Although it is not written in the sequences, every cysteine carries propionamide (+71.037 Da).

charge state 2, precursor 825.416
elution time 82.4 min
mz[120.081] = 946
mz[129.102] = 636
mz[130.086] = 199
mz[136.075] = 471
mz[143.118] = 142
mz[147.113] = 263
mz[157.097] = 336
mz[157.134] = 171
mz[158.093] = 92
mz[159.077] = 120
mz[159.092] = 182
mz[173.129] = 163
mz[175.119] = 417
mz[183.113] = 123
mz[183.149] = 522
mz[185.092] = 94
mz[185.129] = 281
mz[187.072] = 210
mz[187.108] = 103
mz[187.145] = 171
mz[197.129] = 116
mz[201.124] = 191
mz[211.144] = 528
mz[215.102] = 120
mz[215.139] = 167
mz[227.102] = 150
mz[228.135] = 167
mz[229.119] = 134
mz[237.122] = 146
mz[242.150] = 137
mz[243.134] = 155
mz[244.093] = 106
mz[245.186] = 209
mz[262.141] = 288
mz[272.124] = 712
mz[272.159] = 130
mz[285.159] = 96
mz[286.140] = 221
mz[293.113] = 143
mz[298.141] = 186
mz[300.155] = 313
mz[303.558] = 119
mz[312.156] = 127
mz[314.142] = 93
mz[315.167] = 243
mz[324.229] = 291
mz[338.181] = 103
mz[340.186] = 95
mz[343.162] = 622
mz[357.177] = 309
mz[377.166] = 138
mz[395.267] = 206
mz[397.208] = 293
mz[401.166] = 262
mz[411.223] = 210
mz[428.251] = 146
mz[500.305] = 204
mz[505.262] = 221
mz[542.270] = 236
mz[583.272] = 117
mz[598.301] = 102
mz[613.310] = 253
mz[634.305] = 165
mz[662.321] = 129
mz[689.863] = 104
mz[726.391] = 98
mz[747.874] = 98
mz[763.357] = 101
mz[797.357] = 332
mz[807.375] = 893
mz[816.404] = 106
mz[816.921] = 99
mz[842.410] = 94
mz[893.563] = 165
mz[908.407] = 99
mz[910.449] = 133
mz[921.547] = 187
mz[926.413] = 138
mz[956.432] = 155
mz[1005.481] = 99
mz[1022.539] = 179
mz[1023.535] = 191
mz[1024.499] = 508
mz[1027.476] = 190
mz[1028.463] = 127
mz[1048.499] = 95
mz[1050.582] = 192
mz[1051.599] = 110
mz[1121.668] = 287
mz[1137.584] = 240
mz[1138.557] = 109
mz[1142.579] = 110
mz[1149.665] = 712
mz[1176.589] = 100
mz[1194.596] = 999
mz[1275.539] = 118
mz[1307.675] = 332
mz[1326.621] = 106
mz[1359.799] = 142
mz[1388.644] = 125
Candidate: GVDALGLNIYEKDDK
Chance of being right: 90%
Modifications: none
Monoisotopic mass: 1648.8308 Da
Bond coverage: 13 of 14
Protein: Ezrin (EZR, P31976)
Residues: 219-233
Neutral mass: 1648.817 Da
Cleavage: one end was not made by the enzyme
Labelled peaks:
y1	147.113
y2	262.141
y3	377.166
y4	505.262
y5	634.305
y6	797.357
y7	910.449
y8	1024.499
y9	1137.584
y10	1194.596
y11	1307.675
y12²⁺	689.863
b2	157.097
b3	272.124
b4	343.162
y1-NH3	130.086
y10-H2O	1176.589
a2	129.102
a4	315.167
parent-H2O²⁺	816.404
parent-NH3²⁺	816.921
int. ALG	242.150
int. VDA	286.140
int. DAL	300.155
int. DALG	357.177
Y immonium	136.075

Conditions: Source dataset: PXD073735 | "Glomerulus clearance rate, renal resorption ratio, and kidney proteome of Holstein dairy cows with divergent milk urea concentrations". The sample was prepared from Bos taurus. Sample details: strain: German Holstein; material: kidney cortex and medulla; medium: total mixed ration, 15% crude protein. The proteins had been digested by trypsin. What were the spectra measured on? Q Exactive HF.